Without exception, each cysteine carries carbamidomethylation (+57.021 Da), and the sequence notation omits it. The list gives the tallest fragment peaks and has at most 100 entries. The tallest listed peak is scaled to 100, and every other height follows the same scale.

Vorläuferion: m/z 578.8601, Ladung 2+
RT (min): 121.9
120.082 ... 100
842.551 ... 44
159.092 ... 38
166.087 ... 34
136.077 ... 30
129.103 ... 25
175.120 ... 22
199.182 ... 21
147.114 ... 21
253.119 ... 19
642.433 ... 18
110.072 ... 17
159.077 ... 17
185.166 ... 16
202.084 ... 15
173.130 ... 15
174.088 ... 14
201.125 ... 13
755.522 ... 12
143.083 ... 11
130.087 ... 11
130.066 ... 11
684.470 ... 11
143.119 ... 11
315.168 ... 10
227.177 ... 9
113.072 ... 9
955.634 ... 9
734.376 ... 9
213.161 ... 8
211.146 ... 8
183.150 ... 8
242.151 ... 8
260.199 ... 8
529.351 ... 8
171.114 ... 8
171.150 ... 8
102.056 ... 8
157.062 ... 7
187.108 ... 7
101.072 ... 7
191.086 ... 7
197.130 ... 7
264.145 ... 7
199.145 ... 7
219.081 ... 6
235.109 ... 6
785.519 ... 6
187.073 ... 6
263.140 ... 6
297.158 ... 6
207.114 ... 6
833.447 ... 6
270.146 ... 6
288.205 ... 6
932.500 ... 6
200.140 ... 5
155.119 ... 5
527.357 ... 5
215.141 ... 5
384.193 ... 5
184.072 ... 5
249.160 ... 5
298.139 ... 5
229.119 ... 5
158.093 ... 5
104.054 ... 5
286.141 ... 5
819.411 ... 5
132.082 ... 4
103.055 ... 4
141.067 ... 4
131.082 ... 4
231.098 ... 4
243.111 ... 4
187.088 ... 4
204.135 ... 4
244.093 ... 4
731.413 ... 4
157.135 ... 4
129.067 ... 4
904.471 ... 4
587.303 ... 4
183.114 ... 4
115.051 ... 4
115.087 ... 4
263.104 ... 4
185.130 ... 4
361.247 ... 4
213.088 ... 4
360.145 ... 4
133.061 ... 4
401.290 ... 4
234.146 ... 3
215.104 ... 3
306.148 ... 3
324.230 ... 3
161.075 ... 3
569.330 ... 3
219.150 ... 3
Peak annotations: y1 +R = 175.120, y2 +I = 288.205, y3 +L = 401.290, y4 +Q = 529.351, y5 +I = 642.433, y6 +I = 755.522, y7 +S = 842.551, y8 +L = 955.634, b2 +NS = 202.084, b3 +L = 315.168, y1-NH3 = 158.093, b2-H2O = 184.072, b3-H2O = 297.158, b3-NH3 = 298.139, b4-H2O = 384.193, a2 = 174.088, Imm-Q = 101.072
Proposed peptide: NSLSIIQLIR [99%]
Mods: none
Molecular formula: C51H93N15O15
Calculated mass: 1155.6976 Da
Intensity explained: 20%
Protein match: Coatomer subunit gamma (SEC21, A0A1D8PDE3)
Species: Candida albicans
Neutral mass: 1155.706 Da
Stretches of unproven order: N1-S2

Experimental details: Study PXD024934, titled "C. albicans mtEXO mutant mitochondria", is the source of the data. Biological source: Candida albicans. Conditions of this sample: material: isolated mitochondria; extract: FASP trypsin digest. Protein cleavage by trypsin. Acquisition: HCD on LTQ Orbitrap Elite.